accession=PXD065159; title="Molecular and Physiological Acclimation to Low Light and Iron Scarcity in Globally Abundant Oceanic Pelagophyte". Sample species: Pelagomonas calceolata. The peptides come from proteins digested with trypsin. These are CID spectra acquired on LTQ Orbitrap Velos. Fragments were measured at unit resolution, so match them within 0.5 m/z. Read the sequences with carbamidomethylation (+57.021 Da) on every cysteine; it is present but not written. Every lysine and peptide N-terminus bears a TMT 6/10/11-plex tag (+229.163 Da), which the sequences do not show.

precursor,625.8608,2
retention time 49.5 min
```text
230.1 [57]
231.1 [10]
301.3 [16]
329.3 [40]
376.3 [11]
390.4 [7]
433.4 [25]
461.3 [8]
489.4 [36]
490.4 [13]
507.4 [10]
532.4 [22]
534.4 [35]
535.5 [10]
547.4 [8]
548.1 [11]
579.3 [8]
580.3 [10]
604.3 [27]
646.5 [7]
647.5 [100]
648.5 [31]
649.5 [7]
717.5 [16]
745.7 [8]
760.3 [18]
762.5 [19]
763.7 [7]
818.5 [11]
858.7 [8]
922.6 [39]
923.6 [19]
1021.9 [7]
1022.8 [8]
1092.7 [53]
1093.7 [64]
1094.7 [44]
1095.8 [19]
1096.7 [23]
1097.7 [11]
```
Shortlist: {"VCDLTGK": "firm"}
Elemental formula: C48[13C]8H97N11[15N]2O16S | Monoisotopic mass: 1249.7106 Da | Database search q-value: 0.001 | Observed mass: 1249.707 Da | Stretches of unproven order: none
Ion assignments: 647.5 (y(4)), 329.3 (b(1)), 922.6 (y(6)), 489.4 (b(2)), 534.4 (y(3)), 648.5 (y(4) isotope), 604.3 (b(3)), 433.4 (y(2)), 923.6 (y(6) isotope), 762.5 (y(5)), 717.5 (b(4)), 301.3 (a(1)), 490.4 (b(2) isotope), 376.3 (y(1)), 818.5 (b(5)), 535.5 (y(3) isotope), 461.3 (a(2)), 763.7 (y(5) isotope)